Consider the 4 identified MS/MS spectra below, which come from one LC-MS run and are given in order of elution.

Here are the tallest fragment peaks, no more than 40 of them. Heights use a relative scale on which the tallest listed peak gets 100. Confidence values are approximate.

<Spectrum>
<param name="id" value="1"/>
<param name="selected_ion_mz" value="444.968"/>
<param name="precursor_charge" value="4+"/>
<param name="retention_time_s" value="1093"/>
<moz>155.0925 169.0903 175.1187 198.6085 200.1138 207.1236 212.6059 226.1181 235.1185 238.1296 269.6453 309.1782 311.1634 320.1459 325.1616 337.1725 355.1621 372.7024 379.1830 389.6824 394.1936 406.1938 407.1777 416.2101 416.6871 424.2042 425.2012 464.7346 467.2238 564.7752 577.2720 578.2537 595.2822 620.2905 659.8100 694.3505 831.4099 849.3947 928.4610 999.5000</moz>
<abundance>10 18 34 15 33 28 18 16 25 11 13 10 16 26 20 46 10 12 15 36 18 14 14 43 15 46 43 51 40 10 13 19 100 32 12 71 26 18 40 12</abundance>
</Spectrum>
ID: [+43.0058]-RHSPQEAPHVQYER
Posterior probability: 99%
Calculated mass: 1775.8452 Da | Intensity explained: 88% | Backbone bonds with an ion: 11 of 13 | Neutral mass: 1775.843 Da
Annotated peaks:
  175.1187 y1
  467.2238 y3
  595.2822 y4
  694.3505 y5
  831.4099 y6
  416.2101 y6++
  928.4610 y7
  464.7346 y7++
  999.5000 y8
  564.7752 y9++
  200.1138 b1
  337.1725 b2
  169.0903 b2++
  424.2042 b3
  212.6059 b3++
  325.1616 b5++
  389.6824 b6++
  849.3947 b7
  425.2012 b7++
  577.2720 y4-H2O
  578.2537 y4-NH3
  620.2905 y10-NH3++
  320.1459 b2-NH3
  406.1938 b3-H2O
  407.1777 b3-NH3
  416.6871 b7-NH3++
  309.1782 a2
  207.1236 int. PH-CO
  226.1181 int. PQ
  235.1185 int. PH
  355.1621 int. PQE

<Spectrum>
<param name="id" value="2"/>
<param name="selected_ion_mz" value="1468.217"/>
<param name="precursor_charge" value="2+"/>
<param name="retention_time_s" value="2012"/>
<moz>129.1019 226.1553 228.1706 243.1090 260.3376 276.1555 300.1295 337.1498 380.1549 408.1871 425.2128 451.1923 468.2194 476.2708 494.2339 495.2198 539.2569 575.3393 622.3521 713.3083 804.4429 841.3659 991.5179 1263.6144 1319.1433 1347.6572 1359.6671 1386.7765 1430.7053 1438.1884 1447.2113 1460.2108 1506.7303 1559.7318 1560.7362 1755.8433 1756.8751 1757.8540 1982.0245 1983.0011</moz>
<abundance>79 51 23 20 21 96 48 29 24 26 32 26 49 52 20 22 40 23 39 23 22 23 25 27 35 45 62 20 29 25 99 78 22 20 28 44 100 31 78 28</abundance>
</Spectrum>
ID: [+43.0058]-AQGPAASAEEPKPVEAPAANSDQTVTVKE
Posterior probability: 90%
Calculated mass: 2934.4207 Da | Intensity explained: 37% | Backbone bonds with an ion: 11 of 28 | Neutral mass: 2934.419 Da
Annotated peaks:
  276.1555 y2
  476.2708 y4
  575.3393 y5
  804.4429 y7
  1359.6671 y13
  1430.7053 y14
  1559.7318 y15
  243.1090 b2
  300.1295 b3
  468.2194 b5
  539.2569 b6
  380.1549 b4-NH3
  451.1923 b5-NH3
  622.3521 int. PKPVEA
  1560.7362 y15 isotope

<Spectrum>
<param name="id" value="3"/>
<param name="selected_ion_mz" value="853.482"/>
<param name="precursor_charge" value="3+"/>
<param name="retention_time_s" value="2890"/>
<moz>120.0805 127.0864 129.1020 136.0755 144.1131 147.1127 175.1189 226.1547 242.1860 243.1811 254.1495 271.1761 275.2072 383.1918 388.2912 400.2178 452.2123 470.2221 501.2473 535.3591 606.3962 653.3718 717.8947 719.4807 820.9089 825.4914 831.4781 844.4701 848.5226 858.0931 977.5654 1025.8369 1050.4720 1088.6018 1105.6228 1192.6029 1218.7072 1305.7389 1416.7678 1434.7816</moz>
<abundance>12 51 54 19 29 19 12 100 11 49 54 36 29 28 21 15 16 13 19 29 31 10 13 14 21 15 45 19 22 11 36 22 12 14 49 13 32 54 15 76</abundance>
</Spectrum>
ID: [+43.0058]-ARLDLERKVESLQEEIAFLKK
Posterior probability: 99%
Calculated mass: 2557.4228 Da | Intensity explained: 51% | Backbone bonds with an ion: 13 of 20 | Neutral mass: 2557.424 Da
Annotated peaks:
  147.1127 y1
  275.2072 y2
  388.2912 y3
  535.3591 y4
  606.3962 y5
  719.4807 y6
  848.5226 y7
  977.5654 y8
  1105.6228 y9
  1218.7072 y10
  1305.7389 y11
  653.3718 y11++
  1434.7816 y12
  717.8947 y12++
  831.4781 y14++
  129.1020 y1-H2O
  1088.6018 y9-NH3
  1416.7678 y12-H2O
  242.1860 int. LK
  120.0805 imm. F

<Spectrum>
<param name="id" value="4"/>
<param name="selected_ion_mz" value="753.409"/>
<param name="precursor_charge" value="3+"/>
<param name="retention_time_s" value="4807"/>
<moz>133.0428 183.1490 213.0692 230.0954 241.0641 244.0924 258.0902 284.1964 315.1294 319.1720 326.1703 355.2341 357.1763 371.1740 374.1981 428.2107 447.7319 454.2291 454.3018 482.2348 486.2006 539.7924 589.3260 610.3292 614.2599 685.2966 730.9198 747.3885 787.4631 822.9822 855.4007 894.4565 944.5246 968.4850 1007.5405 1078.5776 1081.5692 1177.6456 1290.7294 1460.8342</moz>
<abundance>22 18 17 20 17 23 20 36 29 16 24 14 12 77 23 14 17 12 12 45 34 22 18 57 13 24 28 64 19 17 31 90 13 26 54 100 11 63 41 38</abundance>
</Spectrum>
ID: C[+57.0215]PLDQAIGLLVAIFHKYSGR
Posterior probability: 98%
Calculated mass: 2257.2041 Da | Intensity explained: 95% | Backbone bonds with an ion: 16 of 19 | Neutral mass: 2257.205 Da
Annotated peaks:
  319.1720 y3
  482.2348 y4
  610.3292 y5
  747.3885 y6
  374.1981 y6++
  894.4565 y7
  447.7319 y7++
  1007.5405 y8
  1078.5776 y9
  539.7924 y9++
  1177.6456 y10
  589.3260 y10++
  1290.7294 y11
  1460.8342 y13
  730.9198 y13++
  787.4631 y14++
  822.9822 y15++
  944.5246 y17++
  258.0902 b2
  371.1740 b3
  486.2006 b4
  614.2599 b5
  685.2966 b6
  855.4007 b8
  968.4850 b9
  1081.5692 b10
  133.0428 a1
  230.0954 a2
  244.0924 int. DQ
  284.1964 int. IGL
  315.1294 int. DQA
  326.1703 int. PLD
  355.2341 int. AIGL
  357.1763 int. LDQ
  428.2107 int. LDQA
  454.2291 int. PLDQ

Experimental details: The sample comes from Homo sapiens. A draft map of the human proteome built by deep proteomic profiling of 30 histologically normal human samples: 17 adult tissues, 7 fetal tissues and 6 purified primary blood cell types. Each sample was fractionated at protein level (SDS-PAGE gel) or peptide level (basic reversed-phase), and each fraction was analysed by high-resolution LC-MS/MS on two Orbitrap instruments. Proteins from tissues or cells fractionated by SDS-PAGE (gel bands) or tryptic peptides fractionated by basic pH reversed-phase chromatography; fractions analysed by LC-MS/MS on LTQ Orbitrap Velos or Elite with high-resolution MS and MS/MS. Experimental condition: clinical group: histologically normal; time: fetal; material: testis; extract: basic reversed-phase peptide fractionation; method: basic reversed-phase fractionation, LTQ Orbitrap Elite; fraction: 06. Dissociation method: HCD.